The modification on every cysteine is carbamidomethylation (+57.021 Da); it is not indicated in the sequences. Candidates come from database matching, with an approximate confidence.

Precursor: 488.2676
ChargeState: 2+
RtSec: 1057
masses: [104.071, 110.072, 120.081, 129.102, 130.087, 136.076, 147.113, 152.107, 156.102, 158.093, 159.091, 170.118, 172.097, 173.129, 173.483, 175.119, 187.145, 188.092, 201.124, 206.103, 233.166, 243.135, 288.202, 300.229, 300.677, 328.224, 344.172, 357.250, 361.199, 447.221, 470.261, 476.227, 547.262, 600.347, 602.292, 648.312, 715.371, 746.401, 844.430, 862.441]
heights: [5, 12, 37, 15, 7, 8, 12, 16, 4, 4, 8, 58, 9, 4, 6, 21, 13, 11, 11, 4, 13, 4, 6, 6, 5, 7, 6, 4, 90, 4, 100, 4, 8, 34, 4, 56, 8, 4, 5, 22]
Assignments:
  175.119 y1
  361.199 y2
  476.227 y3
  547.262 y4
  648.312 y5
  862.441 y6
  328.224 b2
  158.093 y1-NH3
  344.172 y2-NH3
  844.430 y6-H2O
  300.229 a2
  159.091 Imm-W
Possible peptides:
- LK(+86.04)TADWR [strong, 90%]
Precursor mass error: +2.2 ppm
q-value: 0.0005
Order taken from the database: none

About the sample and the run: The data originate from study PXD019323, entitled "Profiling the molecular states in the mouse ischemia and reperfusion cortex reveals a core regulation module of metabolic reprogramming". Taxon: Mus musculus. The proteins were cleaved with trypsin. Spectra were recorded on Q Exactive Plus using HCD fragmentation.